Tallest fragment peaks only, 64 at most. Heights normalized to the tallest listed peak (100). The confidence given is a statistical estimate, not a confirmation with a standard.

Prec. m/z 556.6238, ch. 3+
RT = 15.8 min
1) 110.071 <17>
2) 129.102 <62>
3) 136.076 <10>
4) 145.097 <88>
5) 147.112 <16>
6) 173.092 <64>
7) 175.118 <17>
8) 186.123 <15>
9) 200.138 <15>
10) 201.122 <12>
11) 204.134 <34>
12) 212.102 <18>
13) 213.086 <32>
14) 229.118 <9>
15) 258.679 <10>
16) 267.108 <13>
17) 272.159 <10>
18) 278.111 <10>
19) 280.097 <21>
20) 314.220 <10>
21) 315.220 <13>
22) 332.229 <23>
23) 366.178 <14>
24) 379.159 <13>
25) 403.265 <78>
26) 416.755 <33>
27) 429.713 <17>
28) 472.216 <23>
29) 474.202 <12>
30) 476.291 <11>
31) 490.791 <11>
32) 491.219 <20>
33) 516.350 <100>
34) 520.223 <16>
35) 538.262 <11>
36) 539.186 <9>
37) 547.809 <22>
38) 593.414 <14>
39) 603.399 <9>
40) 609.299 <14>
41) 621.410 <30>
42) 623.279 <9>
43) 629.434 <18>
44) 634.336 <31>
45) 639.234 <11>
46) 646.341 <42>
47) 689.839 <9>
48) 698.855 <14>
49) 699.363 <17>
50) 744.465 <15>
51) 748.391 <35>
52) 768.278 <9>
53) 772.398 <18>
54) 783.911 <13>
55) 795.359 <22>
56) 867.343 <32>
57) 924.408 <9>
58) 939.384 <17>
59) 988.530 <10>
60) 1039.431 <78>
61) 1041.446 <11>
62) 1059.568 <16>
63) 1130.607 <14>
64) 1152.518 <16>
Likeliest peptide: TAVEHAADEDILAKGK, 99%
Theoretical neutral mass: 1666.8526 Da | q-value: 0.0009 | Protein match: Lipopolysaccharide-responsive and beige-like anchor protein (Lrba, Q9ESE1) | Measured neutral mass: 1666.850 Da | Stretches of unproven order: none
Fragment assignments: 110.071 Imm-H | 129.102 y1-H2O | 145.097 a2 | 147.112 y1 | 173.092 b2 | 186.123 y2-H2O | 200.138 internal-AK | 201.122 internal-VE-CO | 204.134 y2 | 229.118 internal-VE | 258.679 y5++ | 267.108 internal-EH | 272.159 b3 | 314.220 y3-H2O | 315.220 y6++ | 332.229 y3 | 366.178 internal-VEH | 403.265 y4 | 516.350 y5 | 520.223 b10++ | 538.262 b5 | 609.299 b6 | 629.434 y6 | 634.336 y12++ | 698.855 y13++ | 699.363 y13++ M+1 | 744.465 y7 | 748.391 y14++ | 783.911 y15++ | 795.359 b8 | 924.408 b9 | 988.530 y9 | 1039.431 b10 | 1059.568 y10 | 1130.607 y11 | 1152.518 b11

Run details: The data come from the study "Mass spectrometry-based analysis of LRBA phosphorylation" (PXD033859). Derived from Mus musculus. Sample conditions: strain: HEK293T; extract: trypsin digest. The proteins were cleaved with trypsin. MS instrument: Orbitrap Fusion Lumos.